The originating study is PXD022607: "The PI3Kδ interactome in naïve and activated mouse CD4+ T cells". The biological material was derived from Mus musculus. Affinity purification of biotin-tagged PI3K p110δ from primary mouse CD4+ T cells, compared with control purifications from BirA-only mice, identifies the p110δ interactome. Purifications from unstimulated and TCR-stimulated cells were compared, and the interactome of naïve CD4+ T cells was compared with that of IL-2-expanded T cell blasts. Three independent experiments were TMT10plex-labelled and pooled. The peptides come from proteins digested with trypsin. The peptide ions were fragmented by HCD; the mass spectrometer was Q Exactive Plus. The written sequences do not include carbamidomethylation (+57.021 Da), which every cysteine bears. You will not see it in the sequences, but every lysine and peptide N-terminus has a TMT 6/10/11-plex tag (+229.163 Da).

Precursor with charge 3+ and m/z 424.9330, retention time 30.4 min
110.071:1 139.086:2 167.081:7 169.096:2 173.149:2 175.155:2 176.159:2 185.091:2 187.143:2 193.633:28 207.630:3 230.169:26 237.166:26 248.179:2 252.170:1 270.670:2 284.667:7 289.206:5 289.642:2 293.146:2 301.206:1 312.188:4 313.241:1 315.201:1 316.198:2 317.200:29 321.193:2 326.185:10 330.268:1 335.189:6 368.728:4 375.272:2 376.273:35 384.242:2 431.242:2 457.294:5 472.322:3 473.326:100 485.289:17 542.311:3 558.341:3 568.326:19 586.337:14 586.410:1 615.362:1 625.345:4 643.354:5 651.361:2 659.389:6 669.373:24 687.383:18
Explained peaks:
| m/z | ion |
|---|---|
| 473.326 | y_2 |
| 376.273 | y_1 |
| 317.200 | b_1 |
| 237.166 | y_2++ |
| 230.169 | intact tag |
| 669.373 | b_5-H2O |
| 568.326 | b_4-H2O |
| 687.383 | b_5 |
| 485.289 | b_3 |
| 586.337 | b_4 |
| 659.389 | a_5 |
| 289.206 | a_1 |
| 457.294 | a_3 |
| 312.188 | int(TLP) |
| 558.341 | a_4 |
| 169.096 | int(PA) |
| 586.410 | y_3 |
Leading candidate: SPATTLPK (highly likely, 95%)
Modified residues: only the fixed ones; Share of listed intensity explained: 74%; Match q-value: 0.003; Neutral mass: 1271.777 Da; Stretches of unproven order: P2-A3